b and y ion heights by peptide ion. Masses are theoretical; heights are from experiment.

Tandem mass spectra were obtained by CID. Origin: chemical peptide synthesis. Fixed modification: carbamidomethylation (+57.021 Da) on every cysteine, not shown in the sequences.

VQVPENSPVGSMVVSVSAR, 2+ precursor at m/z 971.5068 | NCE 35
327.203 2 b(3)
333.188 3 y(3)
424.255 1 b(4)
432.257 1 y(4)
468.253 1 y(9)++
519.289 8 y(5)
546.298 1 y(11)++
553.298 1 b(5)
594.824 1 y(12)++
618.357 6 y(6)
638.340 1 y(13)++
667.341 1 b(6)
695.361 1 y(14)++
717.425 3 y(7)
754.373 4 b(7)
808.409 100 y(16)++
848.466 3 y(8)
851.426 1 b(8)
857.943 29 y(17)++
921.973 1 y(18)++
935.498 2 y(9)
950.494 2 b(9)
992.519 7 y(10)
1007.516 1 b(10)
1091.588 1 y(11)
1094.548 1 b(11)
1188.641 18 y(12)
1225.588 1 b(12)
1275.673 7 y(13)
1324.657 3 b(13)
1389.715 3 y(14)
1423.725 6 b(14)
1510.757 1 b(15)
1518.758 1 y(15)
1609.825 3 b(16)
1615.811 17 y(16)
1696.857 1 b(17)
1714.879 1 y(17)
1767.895 1 b(18)

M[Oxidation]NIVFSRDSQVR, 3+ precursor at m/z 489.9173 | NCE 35
175.119 1 y(1)
245.143 3 y(4)++
262.086 10 b(2)
274.187 1 y(2)
375.170 15 b(3)
380.707 2 y(6)++
402.246 1 y(3)
424.223 10 y(7)++
432.723 1 b(7)++
474.238 3 b(4)
489.278 1 y(4)
490.237 1 b(8)++
497.757 27 y(8)++
533.753 1 b(9)++
547.291 100 y(9)++
597.782 1 b(10)++
603.833 46 y(10)++
604.305 46 y(5)
621.307 1 b(5)
647.316 1 b(11)++
660.855 13 y(11)++
708.339 1 b(6)
760.406 1 y(6)
847.438 1 y(7)
864.440 1 b(7)
1194.557 1 b(10)

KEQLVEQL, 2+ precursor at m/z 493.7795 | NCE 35
250.147 1 b(4)++
258.145 4 b(2)
260.160 14 y(2)
364.203 8 b(6)++
386.203 6 b(3)
389.203 35 y(3)
428.232 100 b(7)++
488.271 5 y(4)
499.287 5 b(4)
598.356 73 b(5)
601.356 6 y(5)
727.398 44 b(6)
729.414 4 y(6)
855.457 30 b(7)
858.457 78 y(7)

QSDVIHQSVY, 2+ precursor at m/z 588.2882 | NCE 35
182.081 24 y(1)
216.098 4 b(2)
281.150 7 y(2)
331.125 3 b(3)
340.672 1 b(6)++
368.182 3 y(3)
373.695 1 y(6)++
404.701 2 b(7)++
430.193 17 b(4)
448.217 15 b(8)++
480.743 6 y(8)++
496.240 8 y(4)
497.751 100 b(9)++
524.259 1 y(9)++
543.277 7 b(5)
633.299 20 y(5)
680.336 6 b(6)
746.383 14 y(6)
808.395 4 b(7)
845.452 3 y(7)
895.427 10 b(8)
960.479 14 y(8)
994.495 18 b(9)
1047.510 2 y(9)

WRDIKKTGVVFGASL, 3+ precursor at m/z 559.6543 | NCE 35
172.097 1 b(2)++
219.134 10 y(2)
286.153 1 b(4)++
290.171 1 y(3)
343.188 1 b(2)
347.193 1 y(4)
350.200 1 b(5)++
414.248 2 b(6)++
458.215 15 b(3)
464.772 1 b(7)++
489.785 1 y(10)++
493.283 1 b(8)++
494.261 6 y(5)
542.817 6 b(9)++
553.832 7 y(11)++
571.299 1 b(4)
592.351 16 b(10)++
593.329 2 y(6)
610.374 24 y(12)++
665.885 14 b(11)++
667.888 1 y(13)++
692.398 1 y(7)
694.396 11 b(12)++
699.394 5 b(5)
729.914 100 b(13)++
745.938 1 y(14)++
749.419 1 y(8)
773.430 73 b(14)++
827.489 1 b(6)
850.467 1 y(9)
928.536 1 b(7)
978.562 1 y(10)
985.558 1 b(8)
1084.626 1 b(9)
1183.695 1 b(10)

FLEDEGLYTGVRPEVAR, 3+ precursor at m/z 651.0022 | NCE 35
246.156 1 y(2)
261.160 7 b(2)
286.164 1 y(5)++
345.224 1 y(3)
364.214 1 y(6)++
390.202 2 b(3)
413.748 1 y(7)++
442.259 3 y(8)++
474.267 1 y(4)
492.783 4 y(9)++
505.229 3 b(4)
571.320 1 y(5)
574.315 13 y(10)++
630.857 3 y(11)++
634.272 5 b(5)
659.367 20 y(12)++
691.293 1 b(6)
723.889 12 y(13)++
727.421 1 y(6)
739.370 1 b(13)++
781.402 28 y(14)++
803.891 1 b(14)++
804.377 2 b(7)
826.489 1 y(7)
845.923 100 y(15)++
853.425 1 b(15)++
883.511 1 y(8)
888.944 1 b(16)++
902.465 5 y(16)++
967.441 1 b(8)
984.559 1 y(9)
1068.488 1 b(9)
1125.510 1 b(10)
1224.578 1 b(11)

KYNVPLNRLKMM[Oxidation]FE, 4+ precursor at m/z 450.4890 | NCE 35
136.074 1 Imm-Y
148.060 2 y(1)
253.142 1 b(4)++
292.166 1 b(2)
295.129 2 y(2)
301.668 2 b(5)++
324.166 1 y(7)+++
351.153 1 y(5)++
358.211 1 b(6)++
362.181 1 y(8)+++
406.208 22 b(3)
409.584 1 b(10)+++
415.232 2 b(7)++
432.226 60 y(10)+++
442.164 8 y(3)
453.264 1 b(11)+++
465.249 1 y(11)+++
485.746 1 y(7)++
493.283 1 b(8)++
502.276 2 b(12)+++
503.264 1 y(12)+++
505.277 14 b(4)
542.768 6 y(8)++
551.299 12 b(13)+++
557.618 1 y(13)+++
573.205 1 y(4)
599.310 11 y(9)++
602.330 5 b(5)
647.836 100 y(10)++
679.392 1 b(11)++
697.370 1 y(11)++
701.300 1 y(5)
715.414 1 b(6)
754.392 1 y(12)++
814.384 1 y(6)
826.444 1 b(13)++
829.457 1 b(7)
970.485 1 y(7)

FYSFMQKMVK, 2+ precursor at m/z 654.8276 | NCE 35
246.181 6 y(2)
311.139 13 b(2)
317.191 2 y(5)++
377.222 11 y(3)
398.171 14 b(3)
456.246 7 y(7)++
499.762 81 y(8)++
505.317 13 y(4)
532.241 5 b(8)++
545.239 6 b(4)
581.293 37 y(9)++
581.775 37 b(9)++
633.375 42 y(5)
676.280 3 b(5)
764.416 38 y(6)
804.339 8 b(6)
911.484 31 y(7)
932.433 7 b(7)
998.516 100 y(8)
1063.474 19 b(8)
1161.579 8 y(9)
1162.542 41 b(9)

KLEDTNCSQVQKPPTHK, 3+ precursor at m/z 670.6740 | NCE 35
242.186 3 b(2)
284.172 3 y(2)
290.166 1 y(5)++
294.155 1 b(5)++
351.177 1 b(6)++
354.214 2 y(6)++
371.229 5 b(3)
385.219 3 y(3)
418.243 2 y(7)++
431.192 3 b(7)++
467.777 6 y(8)++
474.708 4 b(8)++
482.272 4 y(4)
486.256 23 b(4)
531.806 2 y(9)++
538.737 7 b(9)++
575.322 6 y(10)++
579.325 70 y(5)
587.304 9 b(5)
588.272 11 b(10)++
652.301 22 b(11)++
655.338 1 y(11)++
701.346 5 b(6)
707.420 32 y(6)
712.359 3 y(12)++
716.348 7 b(12)++
762.883 40 y(13)++
764.875 6 b(13)++
813.401 2 b(14)++
820.396 31 y(14)++
835.478 19 y(7)
861.377 4 b(7)
863.925 15 b(15)++
884.918 71 y(15)++
934.547 15 y(8)
941.460 100 y(16)++
948.409 8 b(8)
1062.605 3 y(9)
1076.468 17 b(9)
1149.637 2 y(10)
1175.536 15 b(10)
1303.595 14 b(11)
1431.690 2 b(12)

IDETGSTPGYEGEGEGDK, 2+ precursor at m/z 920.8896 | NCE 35
319.161 2 y(3)
358.161 1 b(3)
448.204 1 y(4)
459.209 2 b(4)
492.201 1 y(9)++
505.225 5 y(5)
516.230 2 b(5)
520.712 1 y(10)++
569.238 1 y(11)++
603.262 2 b(6)
619.762 1 y(12)++
634.268 1 y(6)
663.278 1 y(13)++
691.289 10 y(7)
704.310 12 b(7)
742.313 5 y(15)++
801.362 1 b(8)
806.834 6 y(16)++
820.332 9 y(8)
858.384 1 b(9)
864.348 2 y(17)++
983.395 2 y(9)
1021.447 2 b(10)
1040.417 4 y(10)
1137.469 100 y(11)
1150.490 4 b(11)
1207.511 1 b(12)
1238.517 13 y(12)
1325.549 5 y(13)
1336.554 3 b(13)
1382.571 8 y(14)
1393.575 1 b(14)
1483.618 2 y(15)
1522.618 3 b(15)
1579.639 1 b(16)
1612.661 1 y(16)
1694.666 1 b(17)
1727.688 1 y(17)

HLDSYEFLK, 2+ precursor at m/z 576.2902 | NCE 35
227.108 1 b(4)++
251.150 38 b(2)
260.197 4 y(2)
308.640 1 b(5)++
350.189 1 y(5)++
366.177 6 b(3)
373.161 1 b(6)++
407.265 13 y(3)
446.695 1 b(7)++
451.219 1 y(7)++
453.209 1 b(4)
503.237 1 b(8)++
536.308 2 y(4)
616.273 2 b(5)
699.371 3 y(5)
745.315 22 b(6)
786.403 18 y(6)
892.384 22 b(7)
901.430 100 y(7)
1005.468 20 b(8)
1014.514 35 y(8)